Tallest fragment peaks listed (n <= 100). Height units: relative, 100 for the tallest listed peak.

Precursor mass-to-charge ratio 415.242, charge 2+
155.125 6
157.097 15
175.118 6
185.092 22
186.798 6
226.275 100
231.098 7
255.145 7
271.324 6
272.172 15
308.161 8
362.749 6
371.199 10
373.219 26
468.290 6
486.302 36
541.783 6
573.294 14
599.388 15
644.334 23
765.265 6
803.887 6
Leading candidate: ETLLTPR
Match probability: 0.99
Also possible: none in contention
Intensity explained: 34%; Backbone bonds with an ion: 5 of 6
Identified fragments:
| m/z | ion |
|---|---|
| 486.302 | y4 |
| 373.219 | y3 |
| 272.172 | y2 |
| 599.388 | y5 |
| 255.145 | y2-NH3 |
| 231.098 | b2 |
| 175.118 | y1 |
| 468.290 | y4-H2O |

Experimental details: Species listed for the study: Synechocystis sp. PCC 6803 and Chlamydomonas reinhardtii. Proteolytic enzyme: trypsin. Peptide fragmentation: HCD.